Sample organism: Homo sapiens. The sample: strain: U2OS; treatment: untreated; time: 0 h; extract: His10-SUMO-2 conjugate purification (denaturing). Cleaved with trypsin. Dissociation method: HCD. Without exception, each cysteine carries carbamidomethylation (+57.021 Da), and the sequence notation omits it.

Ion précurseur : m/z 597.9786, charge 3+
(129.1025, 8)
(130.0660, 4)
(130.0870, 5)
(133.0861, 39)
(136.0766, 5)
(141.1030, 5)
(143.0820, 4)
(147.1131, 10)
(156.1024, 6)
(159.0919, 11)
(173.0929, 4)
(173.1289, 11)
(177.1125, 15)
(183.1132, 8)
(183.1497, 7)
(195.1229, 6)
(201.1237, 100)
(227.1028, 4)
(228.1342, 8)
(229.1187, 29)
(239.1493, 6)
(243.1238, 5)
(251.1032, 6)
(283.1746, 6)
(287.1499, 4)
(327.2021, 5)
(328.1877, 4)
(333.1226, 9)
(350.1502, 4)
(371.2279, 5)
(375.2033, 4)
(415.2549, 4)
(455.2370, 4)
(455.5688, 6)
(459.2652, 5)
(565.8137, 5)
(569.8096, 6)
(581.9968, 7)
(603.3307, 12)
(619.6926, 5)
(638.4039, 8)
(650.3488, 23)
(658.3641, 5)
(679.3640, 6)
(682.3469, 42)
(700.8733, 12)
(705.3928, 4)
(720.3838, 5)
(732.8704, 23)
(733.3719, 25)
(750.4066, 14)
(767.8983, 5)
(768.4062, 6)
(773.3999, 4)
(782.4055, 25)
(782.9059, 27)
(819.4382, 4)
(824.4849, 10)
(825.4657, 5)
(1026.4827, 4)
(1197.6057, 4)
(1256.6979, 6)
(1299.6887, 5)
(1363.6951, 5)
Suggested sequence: DIVTPEAWRVMM[+15.9949]SLK (confidence 50%); alternatively DIVTPEAWRVM[+15.9949]MSLK (confidence 35%)
The peaks do not settle the modification site.
Organism: Homo sapiens | Measured neutral mass: 1790.914 Da
Assigned peaks (best match):
129.10	y1-H2O
130.09	y1-NH3
147.11	y1
159.09	immonium W
201.12	a2
229.12	b2
328.19	b3
650.35	y11-CH4SO^2+
682.35	y11^2+
700.87	y12-CH4SO^2+
732.87	y12^2+
733.37	y12^2+ iso1
750.41	y13-CH4SO^2+
773.40	y13-H2O^2+
782.41	y13^2+
782.91	y13^2+ iso1
1299.69	y11-CH4SO
1363.70	y11